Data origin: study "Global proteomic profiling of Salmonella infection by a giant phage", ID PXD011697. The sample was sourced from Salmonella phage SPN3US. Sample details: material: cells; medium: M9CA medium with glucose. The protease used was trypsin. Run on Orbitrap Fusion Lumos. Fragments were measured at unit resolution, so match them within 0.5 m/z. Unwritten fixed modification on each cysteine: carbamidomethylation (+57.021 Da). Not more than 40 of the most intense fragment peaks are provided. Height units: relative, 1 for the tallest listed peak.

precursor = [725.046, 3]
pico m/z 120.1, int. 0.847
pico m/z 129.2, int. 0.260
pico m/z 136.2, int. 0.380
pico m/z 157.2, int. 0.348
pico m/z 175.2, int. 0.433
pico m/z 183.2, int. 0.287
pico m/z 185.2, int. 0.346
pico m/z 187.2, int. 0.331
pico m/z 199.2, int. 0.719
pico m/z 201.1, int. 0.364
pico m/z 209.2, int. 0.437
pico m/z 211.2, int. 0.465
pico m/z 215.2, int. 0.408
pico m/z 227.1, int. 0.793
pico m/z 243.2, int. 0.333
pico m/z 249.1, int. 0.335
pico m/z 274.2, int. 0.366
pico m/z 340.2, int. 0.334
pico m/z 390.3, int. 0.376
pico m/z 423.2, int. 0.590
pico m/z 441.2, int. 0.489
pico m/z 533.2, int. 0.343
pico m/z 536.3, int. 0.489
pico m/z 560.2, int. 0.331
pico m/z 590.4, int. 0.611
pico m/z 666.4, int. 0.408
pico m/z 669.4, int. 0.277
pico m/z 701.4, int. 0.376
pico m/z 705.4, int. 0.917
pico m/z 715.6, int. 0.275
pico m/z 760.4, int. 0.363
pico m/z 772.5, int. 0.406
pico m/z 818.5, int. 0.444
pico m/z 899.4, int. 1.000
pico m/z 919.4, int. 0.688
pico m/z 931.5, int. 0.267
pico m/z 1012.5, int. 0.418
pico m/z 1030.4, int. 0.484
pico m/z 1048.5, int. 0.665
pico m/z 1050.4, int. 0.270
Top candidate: [Delta:H(2)C(2)]-VTITLDDDLLETLDSLSQR
Confidence in the match: 90%
Monoisotopic mass: 2172.1162 Da; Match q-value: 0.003; Measured neutral mass: 2172.116 Da; Stretches of unproven order: V1-T2, L5-D6, S15-L16, S17-Q18
Peaks accounted for: {"b8": 899.4, "y6": 705.4, "b2": 227.1, "a2": 199.2, "y8": 919.4, "y9": 1048.5, "y5": 590.4, "b4-H2O": 423.2, "b4": 441.2, "b5-H2O": 536.3, "y7": 818.5, "b2-H2O": 209.2, "y1": 175.2, "b9": 1012.5, "y3": 390.3, "b3": 340.2, "b6": 669.4}